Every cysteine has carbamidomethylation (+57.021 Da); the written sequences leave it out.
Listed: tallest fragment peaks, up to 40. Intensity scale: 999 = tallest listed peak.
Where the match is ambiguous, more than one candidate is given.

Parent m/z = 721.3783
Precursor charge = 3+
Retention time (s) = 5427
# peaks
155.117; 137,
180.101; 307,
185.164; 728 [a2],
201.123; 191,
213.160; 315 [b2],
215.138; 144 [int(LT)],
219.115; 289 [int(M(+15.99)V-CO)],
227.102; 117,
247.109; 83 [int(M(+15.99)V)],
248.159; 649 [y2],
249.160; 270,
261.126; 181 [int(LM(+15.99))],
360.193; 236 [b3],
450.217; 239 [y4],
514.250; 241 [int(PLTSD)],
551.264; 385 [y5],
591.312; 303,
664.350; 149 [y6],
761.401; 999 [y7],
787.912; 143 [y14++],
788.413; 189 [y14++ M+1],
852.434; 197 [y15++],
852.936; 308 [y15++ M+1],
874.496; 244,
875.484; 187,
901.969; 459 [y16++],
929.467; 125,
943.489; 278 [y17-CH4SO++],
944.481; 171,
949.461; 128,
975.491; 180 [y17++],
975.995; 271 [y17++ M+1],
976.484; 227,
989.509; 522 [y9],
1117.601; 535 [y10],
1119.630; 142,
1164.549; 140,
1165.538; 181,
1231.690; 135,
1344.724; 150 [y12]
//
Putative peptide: VLM(+15.99)VETENIKDLPLTSDTK - 0.99
PTMs: oxidation on M3
Monoisotopic mass: 2161.1188 Da
Mass error: -2.6 ppm
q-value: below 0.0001
Observed mass: 2161.113 Da
Order taken from the database: V1-L2, T6-E7, N8-I9, D11-L12, S16-D17, T18-K19

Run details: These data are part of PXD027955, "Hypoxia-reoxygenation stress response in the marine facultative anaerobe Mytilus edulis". Organism: Mytilus edulis. Experimental condition: material: digestive gland mitochondria; extract: phosphoprotein enrichment; treatment: normoxic control. Enzyme: trypsin. What were the spectra measured on? Q Exactive.